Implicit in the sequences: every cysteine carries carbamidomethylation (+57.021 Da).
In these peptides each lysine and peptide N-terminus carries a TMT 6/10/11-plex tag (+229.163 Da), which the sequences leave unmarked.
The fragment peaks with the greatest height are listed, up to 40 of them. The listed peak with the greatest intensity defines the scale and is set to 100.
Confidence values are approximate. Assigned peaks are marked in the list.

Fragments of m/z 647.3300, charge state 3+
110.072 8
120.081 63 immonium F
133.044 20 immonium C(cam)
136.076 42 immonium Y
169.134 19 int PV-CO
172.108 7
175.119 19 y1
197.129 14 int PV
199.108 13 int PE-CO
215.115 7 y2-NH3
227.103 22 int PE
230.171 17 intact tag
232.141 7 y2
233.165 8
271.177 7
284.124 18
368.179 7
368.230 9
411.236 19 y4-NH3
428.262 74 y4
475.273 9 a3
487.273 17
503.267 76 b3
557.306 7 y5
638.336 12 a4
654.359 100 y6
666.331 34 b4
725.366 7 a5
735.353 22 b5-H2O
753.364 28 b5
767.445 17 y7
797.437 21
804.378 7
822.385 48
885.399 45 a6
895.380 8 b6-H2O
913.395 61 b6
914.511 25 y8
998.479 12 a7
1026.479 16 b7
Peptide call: SGEYSCIFLPEPVGR (confidence 0.90)
Modified residues: only the fixed ones; Elemental formula: C84[13C]4H135N20[15N]O26S; Theoretical neutral mass: 1938.9712 Da; Precursor mass error: -1.6 ppm; Share of listed intensity explained: 84%; Cleavages seen: 11 of 14; Species: Mus musculus; Precursor neutral mass: 1938.968 Da

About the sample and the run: Species: Mus musculus. Recorded for this sample: material: skeletal muscle. Protease used: trypsin. Spectra were acquired on Q Exactive HF.